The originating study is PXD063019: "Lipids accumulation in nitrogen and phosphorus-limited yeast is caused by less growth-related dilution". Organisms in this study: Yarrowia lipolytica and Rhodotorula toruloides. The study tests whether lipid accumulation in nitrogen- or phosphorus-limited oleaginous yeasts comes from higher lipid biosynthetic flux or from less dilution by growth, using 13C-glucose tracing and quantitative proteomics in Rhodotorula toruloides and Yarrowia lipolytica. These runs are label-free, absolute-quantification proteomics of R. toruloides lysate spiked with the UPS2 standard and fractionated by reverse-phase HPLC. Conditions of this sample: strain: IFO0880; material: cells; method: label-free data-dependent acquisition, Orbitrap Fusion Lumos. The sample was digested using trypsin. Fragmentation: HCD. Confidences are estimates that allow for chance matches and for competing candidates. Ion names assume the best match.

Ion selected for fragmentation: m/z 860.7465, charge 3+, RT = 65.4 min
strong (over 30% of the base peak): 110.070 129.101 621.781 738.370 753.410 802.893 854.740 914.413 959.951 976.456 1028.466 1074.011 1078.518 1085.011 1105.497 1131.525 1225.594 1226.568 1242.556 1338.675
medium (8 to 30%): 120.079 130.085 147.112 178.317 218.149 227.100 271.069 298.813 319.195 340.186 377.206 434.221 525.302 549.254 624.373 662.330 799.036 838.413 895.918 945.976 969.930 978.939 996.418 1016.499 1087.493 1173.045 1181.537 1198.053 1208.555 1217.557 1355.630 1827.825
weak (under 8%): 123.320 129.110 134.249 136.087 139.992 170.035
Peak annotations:
914.413  y15(2+)
1338.675  b11
621.781  y11(2+)
1105.497  y10
1242.556  y11
1226.568  y21(2+)
1028.466  y17(2+)
854.740  precursor-18(3+)
976.456  y9
959.951  b16(2+)
1225.594  b10
738.370  b12(2+)
802.893  b13(2+)
1131.525  b19(2+)
110.070  imm H
1078.518  b9
1074.011  b18(2+)
1085.011  y18(2+)
129.101  y1-18
753.410  b7
969.930  y16-18(2+)
799.036  y20(3+)
1217.557  b21(2+)
1016.499  b17(2+)
218.149  y2
319.195  y3
624.373  b6
434.221  y4
227.100  internal PE
120.079  imm F
978.939  y16(2+)
662.330  y6
895.918  b15(2+)
525.302  b5
147.112  y1
1355.630  y12
1827.825  y15
1087.493  y10-18
1198.053  y20(2+)
1208.555  b10-17
549.254  y5
130.085  y1-17
1173.045  b20-18(2+)
340.186  internal PEI
377.206  b7(2+)
Candidate peptides: {"KGPEIVEPC(nem)FIHEDAQIDDTAK": "99%"}
PTMs: N-ethylmaleimide on C9; Backbone bonds with an ion: 18 of 21; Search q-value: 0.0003